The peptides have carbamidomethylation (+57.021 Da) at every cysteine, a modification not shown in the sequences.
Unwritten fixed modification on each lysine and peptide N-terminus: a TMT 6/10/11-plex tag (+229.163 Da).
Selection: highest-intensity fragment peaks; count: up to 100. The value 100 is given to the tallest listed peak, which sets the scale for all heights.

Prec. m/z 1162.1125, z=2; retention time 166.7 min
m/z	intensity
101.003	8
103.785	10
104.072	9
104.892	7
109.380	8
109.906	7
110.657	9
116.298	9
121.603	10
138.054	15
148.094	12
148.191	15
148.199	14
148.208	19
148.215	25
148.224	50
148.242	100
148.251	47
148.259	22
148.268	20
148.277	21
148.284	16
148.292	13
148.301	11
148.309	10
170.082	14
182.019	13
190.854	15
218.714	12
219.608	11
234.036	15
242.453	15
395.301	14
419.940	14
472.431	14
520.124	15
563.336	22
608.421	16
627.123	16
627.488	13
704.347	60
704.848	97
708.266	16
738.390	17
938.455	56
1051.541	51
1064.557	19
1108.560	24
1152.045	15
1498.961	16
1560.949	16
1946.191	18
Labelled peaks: 563.34: b3 | 938.46: b7 | 1051.54: b8 | 1108.56: b9
Candidate peptides:
#1 YAVGSACIGGGQGIAVIIESTA (confidence 60%)
Observed mass: 2322.210 Da

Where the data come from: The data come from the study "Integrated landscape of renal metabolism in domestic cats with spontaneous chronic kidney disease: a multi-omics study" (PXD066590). Organism of origin: Felis catus. Experimental condition: material: kidney cortex. Peptides were produced with trypsin as the protease. Spectrometer: Orbitrap Fusion Lumos.